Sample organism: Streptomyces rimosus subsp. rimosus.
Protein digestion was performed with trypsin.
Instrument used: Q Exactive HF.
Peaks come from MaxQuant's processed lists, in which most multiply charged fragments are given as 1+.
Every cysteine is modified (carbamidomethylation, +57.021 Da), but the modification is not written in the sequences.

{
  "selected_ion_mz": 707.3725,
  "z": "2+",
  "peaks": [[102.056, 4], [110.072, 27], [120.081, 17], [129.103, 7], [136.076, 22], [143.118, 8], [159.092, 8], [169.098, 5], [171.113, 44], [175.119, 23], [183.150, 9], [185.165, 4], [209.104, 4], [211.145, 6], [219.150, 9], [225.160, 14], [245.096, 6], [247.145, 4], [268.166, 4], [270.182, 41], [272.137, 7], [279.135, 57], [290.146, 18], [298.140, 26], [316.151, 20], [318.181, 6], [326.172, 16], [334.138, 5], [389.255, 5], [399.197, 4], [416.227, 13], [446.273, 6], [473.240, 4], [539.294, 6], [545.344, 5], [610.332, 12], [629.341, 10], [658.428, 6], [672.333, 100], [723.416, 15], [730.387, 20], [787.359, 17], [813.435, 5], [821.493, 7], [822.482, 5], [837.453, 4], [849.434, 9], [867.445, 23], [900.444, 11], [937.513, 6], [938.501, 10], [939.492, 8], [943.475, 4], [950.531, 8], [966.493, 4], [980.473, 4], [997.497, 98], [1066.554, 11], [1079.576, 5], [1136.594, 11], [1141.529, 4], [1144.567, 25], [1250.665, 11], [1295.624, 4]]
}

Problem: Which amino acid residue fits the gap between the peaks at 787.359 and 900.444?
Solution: The gap amounts to 113.085; the matching residue is leucine or isoleucine (L/I) at residue mass 113.084.

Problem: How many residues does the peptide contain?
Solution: Length: 13 residues.

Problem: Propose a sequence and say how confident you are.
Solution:
1) VAVFPLDPAVDDR (secure, 99%)

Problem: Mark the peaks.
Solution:
- y6, 672.333
- y9, 997.497
- b2, 171.113
- b3, 270.182
- y10, 1144.567
- y1, 175.119
- y2, 290.146
- Imm-F, 120.081
- y7, 787.359
- internal-PLD, 326.172
- y8, 900.444
- internal-PL-CO, 183.150
- internal-VF-CO, 219.150
- a2, 143.118
- y2-H2O, 272.137
- internal-PL, 211.145
- internal-AVF, 318.181
- internal-PA, 169.098
- y9-NH3, 980.473
- internal-PAV, 268.166
- internal-VF, 247.145
- internal-FPLD, 473.240

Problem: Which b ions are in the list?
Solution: b2 and b3.